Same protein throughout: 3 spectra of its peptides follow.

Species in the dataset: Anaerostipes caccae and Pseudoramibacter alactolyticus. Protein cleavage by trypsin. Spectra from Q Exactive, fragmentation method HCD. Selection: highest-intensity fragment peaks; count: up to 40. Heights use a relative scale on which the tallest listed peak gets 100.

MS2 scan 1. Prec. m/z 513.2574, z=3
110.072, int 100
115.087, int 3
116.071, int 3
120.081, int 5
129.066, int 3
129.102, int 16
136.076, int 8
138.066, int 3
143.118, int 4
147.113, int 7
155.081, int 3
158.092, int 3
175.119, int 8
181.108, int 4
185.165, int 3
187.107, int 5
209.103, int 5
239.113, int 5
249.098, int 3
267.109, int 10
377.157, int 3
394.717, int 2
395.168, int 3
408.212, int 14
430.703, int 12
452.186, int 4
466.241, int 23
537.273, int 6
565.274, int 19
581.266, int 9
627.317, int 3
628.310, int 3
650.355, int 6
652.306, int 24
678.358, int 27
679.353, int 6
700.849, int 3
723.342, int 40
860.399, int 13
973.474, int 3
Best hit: HEQGLIHAADGYAR (99%)
Peak assignments:
imm. H: 110.072
y_7: 723.342
b_6: 678.358
y_6: 652.306
y_4: 466.241
b_5: 565.274
b_7^2: 408.212
y_8: 860.399
y_8^2: 430.703
b_2: 267.109
y_5: 581.266
y_1: 175.119
imm. Y: 136.076
a_2: 239.113
internal HA: 209.103
b_4: 452.186
internal HA-CO: 181.108
b_3-H2O: 377.157
b_3: 395.168
y_12-H2O^2: 627.317
y_1-NH3: 158.092
y_13^2: 700.849
y_9: 973.474
b_2-H2O: 249.098

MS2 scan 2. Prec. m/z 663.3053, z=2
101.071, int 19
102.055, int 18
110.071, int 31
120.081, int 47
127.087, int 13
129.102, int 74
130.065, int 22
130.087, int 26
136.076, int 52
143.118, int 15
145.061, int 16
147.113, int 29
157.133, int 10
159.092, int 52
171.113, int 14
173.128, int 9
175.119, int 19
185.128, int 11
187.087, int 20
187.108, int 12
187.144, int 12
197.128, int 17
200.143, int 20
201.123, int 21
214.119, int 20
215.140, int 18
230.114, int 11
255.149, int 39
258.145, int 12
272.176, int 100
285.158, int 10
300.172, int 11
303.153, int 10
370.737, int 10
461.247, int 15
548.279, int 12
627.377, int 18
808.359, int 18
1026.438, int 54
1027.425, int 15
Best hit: WISMMESWQK (99%)
Peak assignments:
a_2: 272.176
y_1-H2O: 129.102
y_8: 1026.438
imm. W: 159.092
y_1: 147.113
y_1-NH3: 130.087
imm. Q: 101.071
y_6: 808.359
imm. E: 102.055
y_3: 461.247
y_4: 548.279
y_2-NH3: 258.145
b_2: 300.172

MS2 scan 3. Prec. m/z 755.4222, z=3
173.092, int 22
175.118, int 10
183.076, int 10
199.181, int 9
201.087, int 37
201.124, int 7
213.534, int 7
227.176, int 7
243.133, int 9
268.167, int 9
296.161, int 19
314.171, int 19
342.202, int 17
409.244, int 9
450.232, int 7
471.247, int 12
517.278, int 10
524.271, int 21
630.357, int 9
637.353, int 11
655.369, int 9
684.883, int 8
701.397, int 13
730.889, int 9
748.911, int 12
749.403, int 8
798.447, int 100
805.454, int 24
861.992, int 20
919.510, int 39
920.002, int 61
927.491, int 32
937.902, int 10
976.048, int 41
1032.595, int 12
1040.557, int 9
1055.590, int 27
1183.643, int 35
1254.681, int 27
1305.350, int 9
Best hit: EAILDILELAQKEPALNVER (99%)
Peak assignments:
y_7: 798.447
y_17^2: 976.048
y_16^2: 919.510
b_2: 201.087
y_10: 1183.643
y_8: 927.491
y_11: 1254.681
y_9: 1055.590
y_14^2: 805.454
a_2: 173.092
b_5-H2O: 524.271
y_15^2: 861.992
b_3-H2O: 296.161
b_3: 314.171
internal ILD: 342.202
y_6: 701.397
y_18^2: 1032.595
y_13^2: 748.911
internal DILE: 471.247
b_6-H2O: 637.353
b_2-H2O: 183.076
y_1: 175.118
y_4: 517.278
y_5: 630.357
internal IL-CO: 199.181
b_6: 655.369
internal LE: 243.133
b_4-H2O: 409.244
internal IL: 227.176

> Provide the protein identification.
Acetolactate synthase (ilvB, B0M9P0, Anaerostipes caccae).

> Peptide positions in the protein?
HEQGLIHAADGYAR (50-63), EAILDILELAQKEPALNVER (324-343), WISMMESWQK (344-353).

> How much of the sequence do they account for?
The peptides cover 44 of the 579 residues, i.e. 8%.